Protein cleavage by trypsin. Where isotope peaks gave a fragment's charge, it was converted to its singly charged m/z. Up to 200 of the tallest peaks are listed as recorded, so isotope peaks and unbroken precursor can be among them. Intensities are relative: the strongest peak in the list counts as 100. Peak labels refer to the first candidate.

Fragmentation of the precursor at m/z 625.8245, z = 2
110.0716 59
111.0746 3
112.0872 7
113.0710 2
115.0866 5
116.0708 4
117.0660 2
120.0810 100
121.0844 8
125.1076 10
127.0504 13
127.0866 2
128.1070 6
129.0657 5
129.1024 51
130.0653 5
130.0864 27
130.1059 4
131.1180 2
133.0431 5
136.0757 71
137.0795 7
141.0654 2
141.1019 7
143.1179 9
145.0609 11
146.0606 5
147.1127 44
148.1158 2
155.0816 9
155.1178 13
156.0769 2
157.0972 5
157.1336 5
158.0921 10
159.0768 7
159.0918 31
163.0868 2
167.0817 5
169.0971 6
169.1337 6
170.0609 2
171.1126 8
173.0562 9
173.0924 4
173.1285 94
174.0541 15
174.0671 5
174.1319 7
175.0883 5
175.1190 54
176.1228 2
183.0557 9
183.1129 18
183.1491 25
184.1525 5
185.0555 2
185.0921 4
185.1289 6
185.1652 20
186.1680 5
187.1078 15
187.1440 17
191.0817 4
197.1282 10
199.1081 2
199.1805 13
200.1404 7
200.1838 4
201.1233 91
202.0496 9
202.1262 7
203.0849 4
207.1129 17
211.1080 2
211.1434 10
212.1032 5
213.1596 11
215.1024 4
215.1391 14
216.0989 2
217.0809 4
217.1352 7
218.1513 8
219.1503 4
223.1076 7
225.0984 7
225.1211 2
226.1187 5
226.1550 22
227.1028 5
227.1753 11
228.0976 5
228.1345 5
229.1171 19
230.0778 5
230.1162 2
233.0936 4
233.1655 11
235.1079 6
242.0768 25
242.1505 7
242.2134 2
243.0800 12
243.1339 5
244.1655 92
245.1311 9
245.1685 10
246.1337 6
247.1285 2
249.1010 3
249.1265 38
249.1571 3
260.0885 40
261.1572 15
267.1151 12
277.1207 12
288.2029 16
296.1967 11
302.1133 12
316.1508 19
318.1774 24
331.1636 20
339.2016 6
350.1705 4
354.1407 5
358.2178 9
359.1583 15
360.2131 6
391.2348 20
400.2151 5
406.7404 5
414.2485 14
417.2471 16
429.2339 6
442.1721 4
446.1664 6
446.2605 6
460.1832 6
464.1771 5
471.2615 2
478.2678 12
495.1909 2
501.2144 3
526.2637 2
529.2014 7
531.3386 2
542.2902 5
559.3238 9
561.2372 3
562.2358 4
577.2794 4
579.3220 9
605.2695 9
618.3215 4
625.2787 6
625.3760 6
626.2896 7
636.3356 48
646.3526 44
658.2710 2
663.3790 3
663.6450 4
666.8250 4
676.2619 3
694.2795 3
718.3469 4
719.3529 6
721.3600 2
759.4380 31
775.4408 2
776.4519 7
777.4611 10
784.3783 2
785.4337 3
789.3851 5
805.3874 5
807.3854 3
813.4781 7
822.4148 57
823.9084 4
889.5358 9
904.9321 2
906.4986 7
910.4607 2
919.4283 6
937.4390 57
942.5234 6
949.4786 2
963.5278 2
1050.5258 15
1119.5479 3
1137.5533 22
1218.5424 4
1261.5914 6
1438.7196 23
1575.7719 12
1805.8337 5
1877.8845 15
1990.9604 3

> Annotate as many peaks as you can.
y1 = 147.1127 | y2 = 244.1655 | y3 = 391.2348 | y4 = 478.2678 | y6 = 636.3356 | y7 = 822.4148 | y8 = 937.4390 | y9 = 1050.5258 | y10 = 1137.5533 | b2 = 201.1233 | b4 = 429.2339 | y1-H2O = 129.1024 | y1-NH3 = 130.0864 | y2-H2O = 226.1550 | y6-H2O = 618.3215 | y7-NH3 = 805.3874 | y8-H2O = 919.4283 | y10-H2O = 1119.5479 | b2-H2O = 183.1129 | b3-H2O = 296.1967 | a2 = 173.1285 | int SID = 316.1508 | int DWGT = 460.1832 | immonium F = 120.0810 | immonium W = 159.0918 | immonium F isotope = 121.0844 | y1-H2O isotope = 130.1059 | y1 isotope = 148.1158 | a2 isotope = 174.1319 | b2 isotope = 202.1262 | y2 isotope = 245.1685

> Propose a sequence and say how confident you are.
LSIDWGTSFPK
Estimated confidence: very strong, 99%
Alternative assignments: -

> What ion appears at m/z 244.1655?
m/z: 244.1655 | Ion: y2 | Description: the last 2 residues (PK), charge 1+

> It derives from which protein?
2-(3-amino-3-carboxypropyl)histidine synthase subunit 1 (LOC118274554, A0A9R0DCU0, Spodoptera frugiperda), residues 344 to 354 (not unique: other genes encoding it, 1).

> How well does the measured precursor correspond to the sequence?
+0.1 ppm, based on a calculated m/z of 625.8244.